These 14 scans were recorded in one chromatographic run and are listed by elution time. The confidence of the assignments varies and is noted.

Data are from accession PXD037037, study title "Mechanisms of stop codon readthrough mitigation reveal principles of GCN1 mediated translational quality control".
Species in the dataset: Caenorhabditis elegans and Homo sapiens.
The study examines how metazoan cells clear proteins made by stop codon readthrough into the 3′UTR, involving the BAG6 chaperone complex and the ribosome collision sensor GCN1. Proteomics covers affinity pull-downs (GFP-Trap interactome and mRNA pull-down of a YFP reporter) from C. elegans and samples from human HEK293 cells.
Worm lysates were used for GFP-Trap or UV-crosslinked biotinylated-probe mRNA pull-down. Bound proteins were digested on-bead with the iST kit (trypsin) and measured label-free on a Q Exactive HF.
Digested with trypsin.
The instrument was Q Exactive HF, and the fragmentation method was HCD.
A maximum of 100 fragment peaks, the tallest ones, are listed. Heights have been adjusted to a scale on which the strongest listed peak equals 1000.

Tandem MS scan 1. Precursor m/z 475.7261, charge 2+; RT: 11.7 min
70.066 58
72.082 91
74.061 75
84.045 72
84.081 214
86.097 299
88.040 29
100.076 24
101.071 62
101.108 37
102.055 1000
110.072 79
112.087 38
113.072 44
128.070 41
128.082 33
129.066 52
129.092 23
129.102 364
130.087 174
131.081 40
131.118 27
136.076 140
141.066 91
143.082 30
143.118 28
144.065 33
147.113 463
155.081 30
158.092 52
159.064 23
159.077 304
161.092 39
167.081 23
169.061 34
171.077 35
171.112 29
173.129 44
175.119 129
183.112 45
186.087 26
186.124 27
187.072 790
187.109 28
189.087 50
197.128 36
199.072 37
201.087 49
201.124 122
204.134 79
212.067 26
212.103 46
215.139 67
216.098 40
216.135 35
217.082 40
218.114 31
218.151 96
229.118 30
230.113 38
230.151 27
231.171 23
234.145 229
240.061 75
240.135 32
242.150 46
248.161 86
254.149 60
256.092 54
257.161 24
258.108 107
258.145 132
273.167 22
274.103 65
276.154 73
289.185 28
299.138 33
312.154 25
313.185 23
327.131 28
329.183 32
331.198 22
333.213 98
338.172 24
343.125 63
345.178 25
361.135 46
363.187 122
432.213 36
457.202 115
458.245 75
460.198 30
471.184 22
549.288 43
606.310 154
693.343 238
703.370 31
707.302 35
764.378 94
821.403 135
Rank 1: EGASGRSMR
ID confidence: 0.50
Peaks accounted for: a1 = 102.055, b2 = 187.072, a2 = 159.077, y6 = 693.343, y5 = 606.310, y8 = 821.403, y1 = 175.119, b3 = 258.108, y7 = 764.378, imm(E-H2O) = 84.045, y1-NH3 = 158.092, y4 = 549.288, internal GAS = 216.098, a3 = 230.113, imm(R-NH3) = 112.087, b2-H2O = 169.061, b4-H2O = 327.131, y6-H2O²⁺ = 338.172

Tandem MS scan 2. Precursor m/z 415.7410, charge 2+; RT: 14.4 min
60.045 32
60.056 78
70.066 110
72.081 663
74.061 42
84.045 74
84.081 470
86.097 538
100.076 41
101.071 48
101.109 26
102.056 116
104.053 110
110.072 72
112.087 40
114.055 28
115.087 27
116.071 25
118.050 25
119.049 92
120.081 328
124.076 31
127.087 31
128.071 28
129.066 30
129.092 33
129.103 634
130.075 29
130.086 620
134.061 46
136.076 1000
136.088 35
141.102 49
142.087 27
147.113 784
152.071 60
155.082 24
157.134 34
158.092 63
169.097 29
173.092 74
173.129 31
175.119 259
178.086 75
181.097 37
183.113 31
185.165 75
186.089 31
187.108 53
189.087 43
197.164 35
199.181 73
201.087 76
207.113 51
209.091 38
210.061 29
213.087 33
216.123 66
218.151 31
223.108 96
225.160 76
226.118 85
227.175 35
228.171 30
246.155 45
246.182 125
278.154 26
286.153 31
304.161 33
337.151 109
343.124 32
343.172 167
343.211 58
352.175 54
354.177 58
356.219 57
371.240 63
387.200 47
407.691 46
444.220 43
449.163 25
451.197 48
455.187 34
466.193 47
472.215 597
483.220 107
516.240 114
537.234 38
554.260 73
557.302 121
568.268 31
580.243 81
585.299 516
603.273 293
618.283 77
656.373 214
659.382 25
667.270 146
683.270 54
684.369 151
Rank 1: unknown

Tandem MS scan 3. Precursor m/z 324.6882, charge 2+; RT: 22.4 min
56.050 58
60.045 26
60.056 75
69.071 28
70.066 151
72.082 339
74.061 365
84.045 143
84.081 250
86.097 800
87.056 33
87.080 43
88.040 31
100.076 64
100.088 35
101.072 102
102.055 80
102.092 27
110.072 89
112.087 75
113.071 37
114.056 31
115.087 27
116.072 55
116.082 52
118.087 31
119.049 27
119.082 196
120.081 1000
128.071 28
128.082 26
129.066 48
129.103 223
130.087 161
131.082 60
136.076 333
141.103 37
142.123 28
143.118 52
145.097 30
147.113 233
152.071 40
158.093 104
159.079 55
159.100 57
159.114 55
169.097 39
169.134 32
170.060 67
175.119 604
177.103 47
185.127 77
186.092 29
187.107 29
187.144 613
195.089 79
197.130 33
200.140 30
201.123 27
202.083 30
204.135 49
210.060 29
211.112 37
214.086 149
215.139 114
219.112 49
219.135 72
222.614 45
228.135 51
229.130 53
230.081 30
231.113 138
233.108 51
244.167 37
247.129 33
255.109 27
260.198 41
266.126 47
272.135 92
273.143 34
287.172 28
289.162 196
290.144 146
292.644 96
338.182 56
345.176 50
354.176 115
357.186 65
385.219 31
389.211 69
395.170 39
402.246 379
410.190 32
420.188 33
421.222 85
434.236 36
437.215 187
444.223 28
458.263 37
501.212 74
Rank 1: no peptide assigned

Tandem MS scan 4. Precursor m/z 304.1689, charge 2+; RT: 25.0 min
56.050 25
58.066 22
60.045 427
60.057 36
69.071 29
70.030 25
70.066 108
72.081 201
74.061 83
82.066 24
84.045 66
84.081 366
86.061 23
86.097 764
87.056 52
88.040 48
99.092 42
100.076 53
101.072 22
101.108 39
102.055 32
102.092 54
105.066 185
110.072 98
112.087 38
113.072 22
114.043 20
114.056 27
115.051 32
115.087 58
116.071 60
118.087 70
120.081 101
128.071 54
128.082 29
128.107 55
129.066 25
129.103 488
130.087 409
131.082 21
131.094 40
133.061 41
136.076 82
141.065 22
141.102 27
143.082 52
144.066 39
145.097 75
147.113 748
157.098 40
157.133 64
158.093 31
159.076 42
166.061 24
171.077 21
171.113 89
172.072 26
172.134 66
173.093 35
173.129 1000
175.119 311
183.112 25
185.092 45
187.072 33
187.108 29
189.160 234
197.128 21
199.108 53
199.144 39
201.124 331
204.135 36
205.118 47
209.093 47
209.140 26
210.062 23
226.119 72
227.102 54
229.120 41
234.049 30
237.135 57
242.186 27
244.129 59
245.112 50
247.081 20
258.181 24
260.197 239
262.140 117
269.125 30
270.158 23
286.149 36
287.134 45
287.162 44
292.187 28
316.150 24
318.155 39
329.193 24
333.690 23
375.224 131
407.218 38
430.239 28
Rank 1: unknown

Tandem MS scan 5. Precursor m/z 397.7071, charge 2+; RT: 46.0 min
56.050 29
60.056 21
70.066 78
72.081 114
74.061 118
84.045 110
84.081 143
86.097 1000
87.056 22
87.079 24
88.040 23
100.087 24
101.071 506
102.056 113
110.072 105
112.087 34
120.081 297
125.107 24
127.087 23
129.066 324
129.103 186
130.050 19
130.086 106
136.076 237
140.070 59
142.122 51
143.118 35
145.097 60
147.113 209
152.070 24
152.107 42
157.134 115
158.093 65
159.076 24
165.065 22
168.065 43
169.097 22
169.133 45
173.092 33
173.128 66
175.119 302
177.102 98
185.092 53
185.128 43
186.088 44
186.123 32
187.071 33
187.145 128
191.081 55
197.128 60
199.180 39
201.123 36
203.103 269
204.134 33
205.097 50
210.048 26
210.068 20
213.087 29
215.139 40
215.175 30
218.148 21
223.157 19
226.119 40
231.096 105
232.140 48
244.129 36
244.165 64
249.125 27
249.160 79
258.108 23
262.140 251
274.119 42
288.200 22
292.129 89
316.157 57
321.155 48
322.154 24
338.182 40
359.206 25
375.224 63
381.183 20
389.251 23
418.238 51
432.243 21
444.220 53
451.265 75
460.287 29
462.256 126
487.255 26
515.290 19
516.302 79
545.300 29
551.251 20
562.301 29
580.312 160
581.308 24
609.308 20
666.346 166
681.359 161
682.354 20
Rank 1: GAGFSIDK
ID confidence: 0.90
Mass error: +3.3 ppm
Stretches of unproven order: G1-A2
Peaks accounted for: imm(L/I) = 86.097, a2 = 101.071, b2 = 129.066, imm(F) = 120.081, y2 = 262.140, y1 = 147.113, y1-H2O = 129.103, y6 = 666.346, imm(K-NH3) = 84.081, y4 = 462.256, y1-NH3 = 130.086, internal GFS = 292.129, a3 = 158.093, y3 = 375.224, b3 = 186.088, internal GFS-H2O = 274.119, y2-H2O = 244.129, imm(D) = 88.040

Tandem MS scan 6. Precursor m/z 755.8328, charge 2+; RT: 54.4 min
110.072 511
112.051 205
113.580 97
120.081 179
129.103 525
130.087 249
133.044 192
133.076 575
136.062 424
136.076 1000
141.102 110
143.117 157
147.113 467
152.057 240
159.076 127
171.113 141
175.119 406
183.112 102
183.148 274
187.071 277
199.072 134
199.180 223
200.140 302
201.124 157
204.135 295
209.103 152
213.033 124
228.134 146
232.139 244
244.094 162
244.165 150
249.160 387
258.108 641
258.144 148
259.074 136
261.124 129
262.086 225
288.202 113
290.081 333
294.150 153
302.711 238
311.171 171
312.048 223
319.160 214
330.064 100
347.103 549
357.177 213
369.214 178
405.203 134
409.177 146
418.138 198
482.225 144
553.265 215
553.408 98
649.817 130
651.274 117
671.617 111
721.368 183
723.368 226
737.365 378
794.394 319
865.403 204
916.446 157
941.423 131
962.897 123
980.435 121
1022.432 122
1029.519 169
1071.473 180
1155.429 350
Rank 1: C(cam)EGALDTINQDM(ox)K
ID confidence: 0.95
Mass error: +4.7 ppm
Stretches of unproven order: C1-E2, T7-I8, N9-Q10
Peaks accounted for: b3 = 347.103, y1-H2O = 129.103, y1 = 147.113, b2 = 290.081, y1-NH3 = 130.087, a2 = 262.086, y7 = 865.403, b4 = 418.138, a1 = 133.044, y9-CH4SO = 1029.519, y2 = 294.150, y3 = 409.177, y8 = 980.435, y5 = 651.274

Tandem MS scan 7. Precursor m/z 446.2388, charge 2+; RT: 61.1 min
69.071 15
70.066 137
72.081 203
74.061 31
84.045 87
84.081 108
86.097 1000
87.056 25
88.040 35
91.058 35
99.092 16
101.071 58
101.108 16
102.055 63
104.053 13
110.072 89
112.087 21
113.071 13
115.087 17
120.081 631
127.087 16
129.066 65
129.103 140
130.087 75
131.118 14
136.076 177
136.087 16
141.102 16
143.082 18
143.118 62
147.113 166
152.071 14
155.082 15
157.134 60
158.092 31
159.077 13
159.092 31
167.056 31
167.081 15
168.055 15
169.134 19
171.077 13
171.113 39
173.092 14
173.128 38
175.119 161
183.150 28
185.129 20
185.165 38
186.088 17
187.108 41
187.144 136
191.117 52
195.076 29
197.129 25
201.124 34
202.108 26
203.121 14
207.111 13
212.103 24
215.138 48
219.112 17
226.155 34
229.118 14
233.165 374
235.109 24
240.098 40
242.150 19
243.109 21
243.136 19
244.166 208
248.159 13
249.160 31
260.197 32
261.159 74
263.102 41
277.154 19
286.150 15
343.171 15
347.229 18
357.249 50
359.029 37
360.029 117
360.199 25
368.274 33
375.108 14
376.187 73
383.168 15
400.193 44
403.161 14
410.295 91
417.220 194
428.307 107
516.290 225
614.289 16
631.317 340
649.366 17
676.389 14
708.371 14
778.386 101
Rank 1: LFDVGGQR
ID confidence: 0.90
Mass error: +2.3 ppm
Stretches of unproven order: G6-Q7
Peaks accounted for: imm(L/I) = 86.097, imm(F) = 120.081, a2 = 233.165, y6 = 631.317, y5 = 516.290, imm(V) = 72.081, y4 = 417.220, y1 = 175.119, y7 = 778.386, imm(Q-NH3) = 84.045, b2 = 261.159, b3 = 376.187, imm(Q) = 101.071, y4-NH3 = 400.193, internal FD = 263.102, imm(D) = 88.040, y1-NH3 = 158.092, y3 = 360.199, internal FD-CO = 235.109, internal GGQ = 243.109, imm(R-NH3) = 112.087, internal GQ = 186.088, y6-NH3 = 614.289, y3-NH3 = 343.171, y2-NH3 = 286.150

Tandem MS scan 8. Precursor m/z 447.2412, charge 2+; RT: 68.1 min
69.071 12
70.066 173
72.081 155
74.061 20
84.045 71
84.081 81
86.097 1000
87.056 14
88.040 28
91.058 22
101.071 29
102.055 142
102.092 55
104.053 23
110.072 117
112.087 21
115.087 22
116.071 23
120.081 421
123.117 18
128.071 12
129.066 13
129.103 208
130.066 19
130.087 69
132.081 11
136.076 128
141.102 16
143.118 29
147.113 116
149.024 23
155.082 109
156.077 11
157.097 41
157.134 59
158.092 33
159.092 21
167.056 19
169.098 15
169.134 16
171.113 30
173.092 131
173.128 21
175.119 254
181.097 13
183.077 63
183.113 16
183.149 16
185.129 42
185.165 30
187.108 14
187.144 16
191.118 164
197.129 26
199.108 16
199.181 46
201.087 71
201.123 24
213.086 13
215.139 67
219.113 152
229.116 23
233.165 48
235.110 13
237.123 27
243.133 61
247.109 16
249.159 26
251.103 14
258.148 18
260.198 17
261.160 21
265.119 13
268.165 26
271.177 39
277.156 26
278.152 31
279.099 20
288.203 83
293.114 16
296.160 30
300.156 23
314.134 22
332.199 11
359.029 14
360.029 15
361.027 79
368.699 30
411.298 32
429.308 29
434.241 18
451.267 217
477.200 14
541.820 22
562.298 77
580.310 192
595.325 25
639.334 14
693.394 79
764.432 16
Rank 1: EALEYLR
ID confidence: 0.95
Mass error: +2.7 ppm
Stretches of unproven order: none
Peaks accounted for: imm(L/I) = 86.097, y1 = 175.119, y3 = 451.267, y4 = 580.310, a1 = 102.055, a2 = 173.092, imm(Y) = 136.076, y2 = 288.203, y5 = 693.394, y4-H2O = 562.298, imm(E-H2O) = 84.045, b2 = 201.087, internal LE-CO = 215.139, b2-H2O = 183.077, internal LE = 243.133, internal AL-CO = 157.134, internal AL = 185.129, y2-NH3 = 271.177, y1-NH3 = 158.092, b3-H2O = 296.160, internal YL = 277.156, internal YL-CO = 249.159, imm(R-NH3) = 112.087, y3-NH3 = 434.241, internal EY = 293.114, y6 = 764.432, internal EY-CO = 265.119

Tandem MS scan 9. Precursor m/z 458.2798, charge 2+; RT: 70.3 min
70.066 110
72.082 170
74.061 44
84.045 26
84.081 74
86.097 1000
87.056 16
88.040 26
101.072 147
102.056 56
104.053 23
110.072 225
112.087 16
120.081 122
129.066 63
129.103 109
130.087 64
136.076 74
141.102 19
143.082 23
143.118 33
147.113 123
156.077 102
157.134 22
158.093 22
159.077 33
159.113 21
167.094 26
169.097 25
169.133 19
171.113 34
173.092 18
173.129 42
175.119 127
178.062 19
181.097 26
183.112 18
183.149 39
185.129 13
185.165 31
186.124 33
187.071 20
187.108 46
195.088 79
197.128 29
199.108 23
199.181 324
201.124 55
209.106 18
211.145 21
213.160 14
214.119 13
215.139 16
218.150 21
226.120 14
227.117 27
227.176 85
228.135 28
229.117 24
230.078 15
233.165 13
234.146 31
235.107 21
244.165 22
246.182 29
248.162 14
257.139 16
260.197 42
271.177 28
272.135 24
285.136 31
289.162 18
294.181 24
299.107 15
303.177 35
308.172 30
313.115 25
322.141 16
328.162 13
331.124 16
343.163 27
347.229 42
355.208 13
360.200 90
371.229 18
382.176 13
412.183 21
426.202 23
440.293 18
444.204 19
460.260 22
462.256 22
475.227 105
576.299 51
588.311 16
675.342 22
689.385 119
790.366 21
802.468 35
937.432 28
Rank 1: LLINDTVK
ID confidence: 0.98
Mass error: +1.5 ppm
Stretches of unproven order: none
Peaks accounted for: imm(L/I) = 86.097, a2 = 199.181, imm(V) = 72.082, y1 = 147.113, y6 = 689.385, y1-H2O = 129.103, b2 = 227.176, imm(K-NH3) = 84.081, y1-NH3 = 130.087, y5 = 576.299, imm(T) = 74.061, y3 = 347.229, y7 = 802.468, y2 = 246.182, internal IND = 343.163, imm(D) = 88.040, internal NDT-H2O = 313.115, y4 = 462.256, imm(N) = 87.056, internal NDT = 331.124

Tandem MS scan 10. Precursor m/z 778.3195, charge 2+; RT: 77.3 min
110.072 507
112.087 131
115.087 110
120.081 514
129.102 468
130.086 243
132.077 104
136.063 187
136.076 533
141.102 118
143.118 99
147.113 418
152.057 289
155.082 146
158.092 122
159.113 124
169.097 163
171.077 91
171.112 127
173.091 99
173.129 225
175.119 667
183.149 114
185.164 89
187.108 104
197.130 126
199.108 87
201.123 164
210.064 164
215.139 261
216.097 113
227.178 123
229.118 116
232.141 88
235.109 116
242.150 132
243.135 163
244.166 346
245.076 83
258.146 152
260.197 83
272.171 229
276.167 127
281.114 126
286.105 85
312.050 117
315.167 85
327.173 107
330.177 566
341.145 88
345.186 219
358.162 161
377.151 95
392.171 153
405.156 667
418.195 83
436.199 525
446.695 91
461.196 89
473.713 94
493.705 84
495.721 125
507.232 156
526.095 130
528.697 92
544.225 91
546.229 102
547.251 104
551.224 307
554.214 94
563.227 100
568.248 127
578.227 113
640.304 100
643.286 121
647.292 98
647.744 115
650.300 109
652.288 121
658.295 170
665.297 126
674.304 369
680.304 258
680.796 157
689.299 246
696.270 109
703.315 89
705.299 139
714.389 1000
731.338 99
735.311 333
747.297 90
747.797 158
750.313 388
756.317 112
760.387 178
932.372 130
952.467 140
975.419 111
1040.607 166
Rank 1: no reliable match

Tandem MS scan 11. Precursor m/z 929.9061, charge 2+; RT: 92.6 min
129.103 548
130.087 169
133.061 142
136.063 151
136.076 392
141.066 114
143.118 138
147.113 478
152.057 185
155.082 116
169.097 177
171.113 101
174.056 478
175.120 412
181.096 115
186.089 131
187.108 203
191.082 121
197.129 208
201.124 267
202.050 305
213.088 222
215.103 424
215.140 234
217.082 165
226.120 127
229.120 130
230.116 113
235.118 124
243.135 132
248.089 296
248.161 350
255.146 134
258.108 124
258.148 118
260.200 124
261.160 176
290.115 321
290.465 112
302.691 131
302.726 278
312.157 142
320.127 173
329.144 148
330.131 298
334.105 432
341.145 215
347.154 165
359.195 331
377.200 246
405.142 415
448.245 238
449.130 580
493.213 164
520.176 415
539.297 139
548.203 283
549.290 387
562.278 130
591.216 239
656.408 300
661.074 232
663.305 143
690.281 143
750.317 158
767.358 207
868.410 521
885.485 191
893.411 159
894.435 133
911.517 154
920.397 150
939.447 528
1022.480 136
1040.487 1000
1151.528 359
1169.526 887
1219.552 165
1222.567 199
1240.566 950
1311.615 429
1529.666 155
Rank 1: no reliable match

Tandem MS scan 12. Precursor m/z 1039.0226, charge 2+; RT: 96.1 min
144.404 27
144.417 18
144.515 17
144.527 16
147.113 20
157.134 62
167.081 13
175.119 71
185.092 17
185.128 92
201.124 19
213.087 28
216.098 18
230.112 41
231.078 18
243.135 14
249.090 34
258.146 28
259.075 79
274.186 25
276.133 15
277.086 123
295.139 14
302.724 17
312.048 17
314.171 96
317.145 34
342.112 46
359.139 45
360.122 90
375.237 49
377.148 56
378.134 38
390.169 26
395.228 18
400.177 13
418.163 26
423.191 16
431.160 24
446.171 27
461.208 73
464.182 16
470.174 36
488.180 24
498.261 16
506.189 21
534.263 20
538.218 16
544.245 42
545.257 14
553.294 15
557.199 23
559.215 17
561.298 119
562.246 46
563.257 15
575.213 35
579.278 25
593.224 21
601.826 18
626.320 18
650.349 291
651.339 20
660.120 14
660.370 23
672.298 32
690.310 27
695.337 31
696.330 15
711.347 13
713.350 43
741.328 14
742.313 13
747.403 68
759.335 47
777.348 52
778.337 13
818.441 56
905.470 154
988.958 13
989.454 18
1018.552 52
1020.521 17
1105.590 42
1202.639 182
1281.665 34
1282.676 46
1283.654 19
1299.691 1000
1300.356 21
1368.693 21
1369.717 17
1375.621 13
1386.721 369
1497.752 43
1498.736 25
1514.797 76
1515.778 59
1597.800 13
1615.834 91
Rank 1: no peptide assigned

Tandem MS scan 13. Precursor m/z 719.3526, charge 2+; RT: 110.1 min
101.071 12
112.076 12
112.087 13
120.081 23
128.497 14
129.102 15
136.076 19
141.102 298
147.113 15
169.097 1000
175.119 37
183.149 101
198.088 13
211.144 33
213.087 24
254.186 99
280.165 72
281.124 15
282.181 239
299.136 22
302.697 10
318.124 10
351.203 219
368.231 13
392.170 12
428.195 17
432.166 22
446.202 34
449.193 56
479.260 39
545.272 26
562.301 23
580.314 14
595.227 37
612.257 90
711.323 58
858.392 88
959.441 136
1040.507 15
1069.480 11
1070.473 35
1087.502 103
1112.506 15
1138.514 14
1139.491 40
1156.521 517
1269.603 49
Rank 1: unassigned

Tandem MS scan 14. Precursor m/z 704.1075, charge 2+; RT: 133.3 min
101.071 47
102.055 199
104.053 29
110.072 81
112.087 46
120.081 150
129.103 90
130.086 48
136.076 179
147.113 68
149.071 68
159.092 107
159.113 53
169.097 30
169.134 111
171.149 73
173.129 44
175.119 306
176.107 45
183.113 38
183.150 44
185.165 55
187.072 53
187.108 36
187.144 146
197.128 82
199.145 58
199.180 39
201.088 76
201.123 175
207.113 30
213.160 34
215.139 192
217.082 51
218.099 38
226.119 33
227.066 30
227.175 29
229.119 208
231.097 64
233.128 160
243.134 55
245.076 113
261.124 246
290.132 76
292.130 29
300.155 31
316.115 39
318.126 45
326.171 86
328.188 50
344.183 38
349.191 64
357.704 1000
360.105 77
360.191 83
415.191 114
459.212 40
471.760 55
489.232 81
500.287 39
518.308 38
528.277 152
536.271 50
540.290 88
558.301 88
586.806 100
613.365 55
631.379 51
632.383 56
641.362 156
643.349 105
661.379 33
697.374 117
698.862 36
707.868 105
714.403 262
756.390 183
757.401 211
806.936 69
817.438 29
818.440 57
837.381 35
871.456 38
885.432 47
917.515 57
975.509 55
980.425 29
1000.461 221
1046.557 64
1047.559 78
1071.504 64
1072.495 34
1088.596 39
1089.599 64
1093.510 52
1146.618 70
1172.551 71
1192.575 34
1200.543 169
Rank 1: no confident match